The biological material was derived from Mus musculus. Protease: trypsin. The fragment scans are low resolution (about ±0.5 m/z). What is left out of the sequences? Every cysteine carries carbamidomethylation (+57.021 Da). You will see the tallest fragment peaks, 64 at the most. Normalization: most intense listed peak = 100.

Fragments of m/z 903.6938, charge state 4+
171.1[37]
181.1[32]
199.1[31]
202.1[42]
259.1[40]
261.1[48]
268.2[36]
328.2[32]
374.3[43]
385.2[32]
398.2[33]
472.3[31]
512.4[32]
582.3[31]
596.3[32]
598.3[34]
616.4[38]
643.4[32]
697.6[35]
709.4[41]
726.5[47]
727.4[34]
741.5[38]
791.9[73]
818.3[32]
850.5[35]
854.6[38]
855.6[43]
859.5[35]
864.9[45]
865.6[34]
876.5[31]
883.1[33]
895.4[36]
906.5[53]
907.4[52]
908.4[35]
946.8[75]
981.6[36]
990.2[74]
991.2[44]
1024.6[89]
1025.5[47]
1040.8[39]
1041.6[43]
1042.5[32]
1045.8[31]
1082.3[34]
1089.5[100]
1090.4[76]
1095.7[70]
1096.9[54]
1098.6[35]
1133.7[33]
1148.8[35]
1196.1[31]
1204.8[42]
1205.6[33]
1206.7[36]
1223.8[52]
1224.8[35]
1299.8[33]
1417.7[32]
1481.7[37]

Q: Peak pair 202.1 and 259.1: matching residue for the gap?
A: Spacing 57.0 -> glycine (G), residue mass 57.0.

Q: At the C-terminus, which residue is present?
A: K = lysine.

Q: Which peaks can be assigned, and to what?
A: y2 261.1, y3 374.3, y5 598.3, y6 726.5, y7 854.6, y9 1024.6, y10 1095.7, y11 1223.8, y18^2 990.2, y19^2 1040.8, y20^2 1089.5, y23^2 1204.8, b3 202.1, b4 259.1, b5-18 328.2, b6-18 385.2, b11-18 876.5, b16-18 1417.7, y9 13C 1025.5, y10 13C 1096.9, y11 13C 1224.8

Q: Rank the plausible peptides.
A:
1) SGGGSGGPLSHFYSGSPTSYFTSGLQAGLKQSHLNK: 99%

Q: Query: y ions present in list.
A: y2, y3, y5, y6, y7, y9, y10, y11, y18, y19, y20 and y23.

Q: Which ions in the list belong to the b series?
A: b3 and b4.

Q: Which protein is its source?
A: Ribonucleoprotein PTB-binding 1 (Raver1, Q9CW46), residues 637 to 672; number of other genes with the same peptide: 1.